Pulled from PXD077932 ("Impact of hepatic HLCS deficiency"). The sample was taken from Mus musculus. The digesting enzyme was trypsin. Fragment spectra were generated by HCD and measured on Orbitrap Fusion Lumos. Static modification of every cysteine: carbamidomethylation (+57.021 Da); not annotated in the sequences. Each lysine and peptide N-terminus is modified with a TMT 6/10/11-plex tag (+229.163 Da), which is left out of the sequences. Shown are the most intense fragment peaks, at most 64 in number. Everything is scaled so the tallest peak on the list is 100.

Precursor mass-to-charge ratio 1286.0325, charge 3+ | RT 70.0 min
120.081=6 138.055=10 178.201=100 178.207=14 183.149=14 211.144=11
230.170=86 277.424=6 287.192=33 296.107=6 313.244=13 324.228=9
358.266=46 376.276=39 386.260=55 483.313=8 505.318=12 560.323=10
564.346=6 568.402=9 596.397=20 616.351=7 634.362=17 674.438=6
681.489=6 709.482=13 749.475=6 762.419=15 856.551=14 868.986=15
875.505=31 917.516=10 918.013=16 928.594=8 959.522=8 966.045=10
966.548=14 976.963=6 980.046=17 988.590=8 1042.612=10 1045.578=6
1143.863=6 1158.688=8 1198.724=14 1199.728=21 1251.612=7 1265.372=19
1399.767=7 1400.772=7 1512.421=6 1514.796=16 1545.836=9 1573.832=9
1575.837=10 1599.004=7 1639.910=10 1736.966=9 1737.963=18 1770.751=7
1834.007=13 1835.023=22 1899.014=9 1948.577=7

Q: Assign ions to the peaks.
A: y1 +K (376.276) | y2 +E (505.318) | y3 +E (634.362) | y4 +Q (762.419) | y5 +L (875.505) | y6 +I (988.590) | y8 +PL (1198.724) | b1 +G (287.192) | b2 +V (386.260) | b3 +P (483.313) | b4 +I (596.397) | b5 +I (709.482) | b6 +F (856.551) | b8 +AD (1042.612) | b11 +ELD (1399.767) | b12 +D (1514.796) | b14++ +SK (980.046) | y3-H2O (616.351) | y13-CH4SO (1639.910) | y14-CH4SO (1736.966) | y15-CH4SO (1834.007) | a2 (358.266) | a4 (568.402) | a5 (681.489) | internal-PII (324.228) | internal-DSK (560.323) | imm(F) (120.081) | tag ion (230.170) | b11 isotope (1400.772) | y15-CH4SO isotope (1835.023)

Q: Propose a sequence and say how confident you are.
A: GVPIIFADELDDSKPPPSSSM[Oxidation]PLILQEEK - 0.99

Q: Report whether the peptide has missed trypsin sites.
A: No site was missed.